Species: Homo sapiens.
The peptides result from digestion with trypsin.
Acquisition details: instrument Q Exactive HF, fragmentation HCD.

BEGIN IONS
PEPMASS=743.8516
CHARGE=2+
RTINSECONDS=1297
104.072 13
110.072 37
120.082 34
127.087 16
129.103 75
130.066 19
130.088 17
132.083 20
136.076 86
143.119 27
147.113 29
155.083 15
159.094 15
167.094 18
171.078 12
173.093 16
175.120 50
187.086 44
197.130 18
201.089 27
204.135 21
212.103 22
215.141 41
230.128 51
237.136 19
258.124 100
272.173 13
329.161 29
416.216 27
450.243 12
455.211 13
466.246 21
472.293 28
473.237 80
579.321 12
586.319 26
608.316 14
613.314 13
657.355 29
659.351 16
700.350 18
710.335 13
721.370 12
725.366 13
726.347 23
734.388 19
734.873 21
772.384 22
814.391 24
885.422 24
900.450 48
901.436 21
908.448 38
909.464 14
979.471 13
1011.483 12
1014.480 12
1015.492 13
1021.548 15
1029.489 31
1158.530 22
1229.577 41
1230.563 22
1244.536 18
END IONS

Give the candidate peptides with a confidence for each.
AWAEEGADALGPDGK, probability 99%

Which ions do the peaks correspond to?
- 129.103: y1-H2O
- 130.088: y1-NH3
- 147.113: y1
- 159.094: imm W
- 204.135: y2
- 230.128: a2
- 258.124: b2
- 329.161: b3
- 416.216: y4
- 473.237: y5
- 586.319: y6
- 657.355: y7
- 772.384: y8
- 900.450: y10
- 1011.483: y11-H2O
- 1029.489: y11
- 1158.530: y12
- 1229.577: y13